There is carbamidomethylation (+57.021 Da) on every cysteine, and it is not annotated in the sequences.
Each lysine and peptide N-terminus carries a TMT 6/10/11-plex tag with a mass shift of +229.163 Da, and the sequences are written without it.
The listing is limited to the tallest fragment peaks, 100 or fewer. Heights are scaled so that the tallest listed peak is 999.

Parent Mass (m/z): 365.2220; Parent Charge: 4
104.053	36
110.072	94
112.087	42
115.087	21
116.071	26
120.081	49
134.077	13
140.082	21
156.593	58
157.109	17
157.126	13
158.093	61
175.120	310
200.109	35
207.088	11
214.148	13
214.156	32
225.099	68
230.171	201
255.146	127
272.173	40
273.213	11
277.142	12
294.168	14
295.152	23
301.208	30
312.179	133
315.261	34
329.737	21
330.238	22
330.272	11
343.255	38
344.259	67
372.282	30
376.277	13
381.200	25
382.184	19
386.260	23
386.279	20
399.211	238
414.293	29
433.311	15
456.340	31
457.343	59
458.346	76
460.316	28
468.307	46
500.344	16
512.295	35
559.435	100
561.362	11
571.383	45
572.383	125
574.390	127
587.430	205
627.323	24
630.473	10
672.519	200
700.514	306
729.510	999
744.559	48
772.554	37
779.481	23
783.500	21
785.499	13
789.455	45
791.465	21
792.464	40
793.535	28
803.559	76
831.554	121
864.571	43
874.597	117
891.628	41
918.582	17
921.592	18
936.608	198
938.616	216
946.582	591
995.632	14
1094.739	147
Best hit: KLMDLSHR
Estimated probability: 99%
PTMs: only the fixed ones
Calculated monoisotopic mass: 1456.8590 Da
Mass error: -0.1 ppm
Cleavages seen: 7 of 7
Protein's organism: Homo sapiens
Order not fixed by the main ion series: none
Annotated peaks: y1 = 175.12, y2 = 312.18, y2++ = 156.59, y3 = 399.21, y3++ = 200.11, y4 = 512.30, y5 = 627.32, b1 = 587.43, b2 = 700.51, b3 = 831.55, b4 = 946.58, y1-H2O = 157.11, y1-NH3 = 158.09, y2-H2O = 294.17, y2-NH3 = 295.15, y3-H2O = 381.20, y3-NH3 = 382.18, a1 = 559.44, a2 = 672.52, a3 = 803.56, a4 = 918.58, internal SH-H2O = 207.09, internal SH = 225.10, immonium M = 104.05, immonium H = 110.07, immonium R-NH3 = 112.09, whole tag = 230.17

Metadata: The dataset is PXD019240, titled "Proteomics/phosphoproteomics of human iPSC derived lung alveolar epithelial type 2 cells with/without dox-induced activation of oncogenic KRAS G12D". Organism of origin: Homo sapiens. Recorded for this sample: strain: iPSC line with NKX2-1 GFP and SFTPC tdTomato reporters; material: iPSC-derived alveolar epithelial type 2 cells; genotype: doxycycline-inducible KRAS G12D in AAVS1; extract: whole proteome; tmt mix: doxycycline vs vehicle. The protease used was trypsin. Tandem mass spectra were obtained on Q Exactive HF-X. Multiply charged fragments may be listed at their singly charged m/z, since the data were charge-deconvoluted.